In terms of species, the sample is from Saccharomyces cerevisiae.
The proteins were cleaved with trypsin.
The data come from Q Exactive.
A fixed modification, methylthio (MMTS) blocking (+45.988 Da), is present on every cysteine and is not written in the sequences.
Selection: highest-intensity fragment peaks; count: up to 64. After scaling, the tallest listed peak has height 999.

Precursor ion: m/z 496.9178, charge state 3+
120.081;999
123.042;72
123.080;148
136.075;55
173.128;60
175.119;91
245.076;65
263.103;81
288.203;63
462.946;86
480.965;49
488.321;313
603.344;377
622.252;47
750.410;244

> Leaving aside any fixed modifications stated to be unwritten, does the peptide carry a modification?
No.

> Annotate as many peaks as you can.
175.119 y(1) +R
288.203 y(2) +L
488.321 y(4) +SL
603.344 y(5) +D
750.410 y(6) +F
245.076 b(2) +ED
622.252 b(5)-H2O
263.103 int. DF
120.081 Imm-F

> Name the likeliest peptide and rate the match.
EDFFTVFDSLLR
Conf.: near certain, 99%
Lower-ranked matches: none

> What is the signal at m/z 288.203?
That's y(2) at m/z 288.203, in other words the last 2 residues (LR), charge 1+.